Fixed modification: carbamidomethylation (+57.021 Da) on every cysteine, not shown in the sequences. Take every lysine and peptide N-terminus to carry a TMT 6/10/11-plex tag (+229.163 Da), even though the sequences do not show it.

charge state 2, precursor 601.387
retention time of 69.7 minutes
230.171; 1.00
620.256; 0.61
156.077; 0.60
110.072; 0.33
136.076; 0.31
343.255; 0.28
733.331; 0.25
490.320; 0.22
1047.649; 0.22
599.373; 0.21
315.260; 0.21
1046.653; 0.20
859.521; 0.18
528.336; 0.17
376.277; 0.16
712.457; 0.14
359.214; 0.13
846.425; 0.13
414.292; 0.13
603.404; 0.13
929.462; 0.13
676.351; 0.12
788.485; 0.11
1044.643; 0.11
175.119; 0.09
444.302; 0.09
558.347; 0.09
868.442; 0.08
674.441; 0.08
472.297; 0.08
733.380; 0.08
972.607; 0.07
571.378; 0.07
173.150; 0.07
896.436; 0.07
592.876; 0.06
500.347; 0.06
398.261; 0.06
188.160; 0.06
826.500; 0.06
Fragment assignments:
* 376.277 = y1 +K
* 490.320 = y2 +N
* 603.404 = y3 +I
* 674.441 = y4 +A
* 788.485 = y5 +N
* 859.521 = y6 +A
* 343.255 = b1 +L
* 414.292 = b2 +A
* 528.336 = b3 +N
* 599.373 = b4 +A
* 712.457 = b5 +I
* 826.500 = b6 +N
* 315.260 = a1
* 571.378 = a4
* 592.876 = precursor-NH3²⁺
* 230.171 = cleaved tag
Peptide matches:
#1 LANAINK - 99%
Modified residues: only the fixed ones
Formula: C48[13C]8H98N12[15N]2O14
Calculated monoisotopic mass: 1200.7596 Da
Matched intensity: 44%
Cleavages seen: 6 of 6
Taxon: Saccharomyces cerevisiae
Residues the ladder does not order: none

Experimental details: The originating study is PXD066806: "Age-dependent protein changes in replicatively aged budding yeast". The sample material stems from Saccharomyces cerevisiae. The sample: strain: BY4743 (diploid); material: isolated nuclei. The digestion used trypsin. Tandem mass spectra were obtained on Q Exactive.